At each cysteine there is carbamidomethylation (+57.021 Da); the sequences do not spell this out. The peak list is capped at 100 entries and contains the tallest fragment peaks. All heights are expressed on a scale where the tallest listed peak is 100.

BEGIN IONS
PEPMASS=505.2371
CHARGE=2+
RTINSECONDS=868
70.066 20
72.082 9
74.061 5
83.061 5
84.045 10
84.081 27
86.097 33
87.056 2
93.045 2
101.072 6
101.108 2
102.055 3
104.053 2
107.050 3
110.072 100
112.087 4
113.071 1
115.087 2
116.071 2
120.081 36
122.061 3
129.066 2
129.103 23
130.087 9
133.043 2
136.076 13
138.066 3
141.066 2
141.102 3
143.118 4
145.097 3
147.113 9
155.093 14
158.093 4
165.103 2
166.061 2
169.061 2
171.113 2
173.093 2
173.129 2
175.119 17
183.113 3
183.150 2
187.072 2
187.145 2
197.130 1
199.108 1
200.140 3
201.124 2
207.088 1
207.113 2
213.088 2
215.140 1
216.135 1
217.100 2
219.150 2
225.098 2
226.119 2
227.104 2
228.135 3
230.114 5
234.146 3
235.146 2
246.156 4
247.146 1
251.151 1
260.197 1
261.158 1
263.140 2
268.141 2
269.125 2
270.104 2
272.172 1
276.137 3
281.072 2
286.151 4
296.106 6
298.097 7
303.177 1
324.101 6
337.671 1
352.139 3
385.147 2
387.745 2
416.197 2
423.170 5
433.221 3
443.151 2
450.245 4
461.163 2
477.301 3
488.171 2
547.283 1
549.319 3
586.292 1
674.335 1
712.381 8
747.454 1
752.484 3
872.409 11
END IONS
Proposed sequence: HCYVFQR
Certainty: 0.99
Molecular formula: C45H64N14O11S
Precursor mass error: -0.3 ppm
Matched intensity: 50%
Cleavages seen: 6 of 6
Stretches of unproven order: none
Peak assignments: imm V 72.082; imm Q-NH3 84.045; imm Q 101.072; imm H 110.072; imm R-NH3 112.087; imm F 120.081; imm C(cam) 133.043; imm Y 136.076; y1-NH3 158.093; y1 175.119; int. VF-CO 219.150; int. YV-CO 235.146; int. VF 247.146; int. YV 263.140; a2 270.104; int. FQ 276.137; y2-NH3 286.151; int. CY-CO 296.106; b2 298.097; y2 303.177; int. CY 324.101; int. CYV 423.170; y3-NH3 433.221; b3-H2O 443.151; y3 450.245; b3 461.163; y4 549.319; y5 712.381; y6 872.409

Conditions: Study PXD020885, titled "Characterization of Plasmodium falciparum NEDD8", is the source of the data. Species sampled: Saccharomyces cerevisiae. Conditions of this sample: strain: BY4741; material: anti-HA immunoprecipitate of cell lysate; genotype: rub1 deletion expressing HA-tagged P. falciparum NEDD8; treatment: anti-HA immunoprecipitation; medium: YPD; extract: in-gel tryptic digest. Proteolysis was carried out with trypsin. Acquired on Q Exactive HF with HCD.